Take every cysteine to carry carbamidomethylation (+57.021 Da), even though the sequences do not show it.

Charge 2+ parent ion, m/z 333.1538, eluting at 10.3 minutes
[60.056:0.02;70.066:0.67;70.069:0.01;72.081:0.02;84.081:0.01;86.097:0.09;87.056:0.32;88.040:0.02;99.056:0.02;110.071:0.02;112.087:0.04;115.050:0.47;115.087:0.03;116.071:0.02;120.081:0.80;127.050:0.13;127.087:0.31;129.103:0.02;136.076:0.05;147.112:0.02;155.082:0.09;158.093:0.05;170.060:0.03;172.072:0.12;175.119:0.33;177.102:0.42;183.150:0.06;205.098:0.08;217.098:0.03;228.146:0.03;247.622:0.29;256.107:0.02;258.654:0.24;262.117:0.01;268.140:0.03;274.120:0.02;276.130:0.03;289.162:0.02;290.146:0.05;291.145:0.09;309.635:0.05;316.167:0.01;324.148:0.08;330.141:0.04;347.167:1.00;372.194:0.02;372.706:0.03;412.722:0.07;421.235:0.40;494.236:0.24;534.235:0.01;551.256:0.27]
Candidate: GGGFGDR
Posterior probability: 0.95
Molecular formula: C27H40N10O10 | Calculated monoisotopic mass: 664.2929 Da | Error: +0.2 ppm | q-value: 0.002 | Source protein: Probable ATP-dependent RNA helicase DDX17 (DDX17, Q92841) | Taxon: Homo sapiens | Neutral mass: 664.293 Da | Residues whose order the peaks leave open: none
Annotated peaks: 87.056 a2+, 88.040 D immonium, 112.087 R-NH3 immonium, 115.050 b2+, 120.081 F immonium, 158.093 y1-NH3+, 172.072 b3+, 175.119 y1+, 177.102 internal GF-CO, 205.098 internal GF, 247.622 y4++, 262.117 internal GGF, 276.130 y5++, 290.146 y2+, 324.148 parent-H2O++, 330.141 y3-NH3+, 347.167 y3+, 494.236 y4+, 534.235 y5-NH3+, 551.256 y5+

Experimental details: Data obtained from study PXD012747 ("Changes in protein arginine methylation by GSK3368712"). Material from Homo sapiens was analysed. Peptides were generated by digestion with trypsin. How were the ions fragmented? By HCD.